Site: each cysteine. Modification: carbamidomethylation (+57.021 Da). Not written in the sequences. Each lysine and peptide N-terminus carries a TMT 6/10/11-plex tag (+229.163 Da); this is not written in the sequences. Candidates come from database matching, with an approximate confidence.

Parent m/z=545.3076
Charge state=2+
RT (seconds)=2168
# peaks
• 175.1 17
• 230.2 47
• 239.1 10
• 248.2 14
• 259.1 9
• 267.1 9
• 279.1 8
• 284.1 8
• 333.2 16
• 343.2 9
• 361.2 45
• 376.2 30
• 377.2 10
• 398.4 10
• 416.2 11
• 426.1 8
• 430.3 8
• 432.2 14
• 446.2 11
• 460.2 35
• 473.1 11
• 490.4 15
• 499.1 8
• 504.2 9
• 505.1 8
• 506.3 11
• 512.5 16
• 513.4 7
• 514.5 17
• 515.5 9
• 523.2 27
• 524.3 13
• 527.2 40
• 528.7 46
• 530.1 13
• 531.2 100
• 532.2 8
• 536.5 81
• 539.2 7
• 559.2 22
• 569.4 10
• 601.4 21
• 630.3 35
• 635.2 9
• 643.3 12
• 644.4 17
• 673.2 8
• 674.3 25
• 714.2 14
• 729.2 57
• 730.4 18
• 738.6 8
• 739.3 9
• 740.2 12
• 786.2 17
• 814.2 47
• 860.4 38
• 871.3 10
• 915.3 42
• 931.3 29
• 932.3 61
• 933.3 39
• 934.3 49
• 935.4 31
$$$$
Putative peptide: MVAPWTR
Assignment confidence: fairly confident
Elemental formula: C47[13C]4H81N12[15N]O11S
Calculated mass: 1088.6004 Da
Matched intensity: 38%
Source protein: Lysosomal-associated transmembrane protein 4B (LAPTM4B, Q86VI4)
Location: 94-100
Organism: Homo sapiens
Peak assignments:
531.2,b3
536.5,precursor-H2O^2
729.2,y6
814.2,b5
361.2,b1
915.3,b6
460.2,b2
630.3,y5
559.2,y4
730.4,y6 M+1
175.1,y1
333.2,a1
432.2,a2
259.1,y2-NH3
532.2,b3 M+1

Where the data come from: Biological source: Homo sapiens. The sample: material: cells (streptavidin-enriched proximity-labeled proteins); genotype: doxycycline-inducible AT1R-APEX overexpression; extract: biotin-streptavidin enrichment; method: TMT multiplexed labeling, Orbitrap. Digestion enzyme: trypsin. Method used for fragmentation: CID. Fragment tolerance: 0.5 m/z.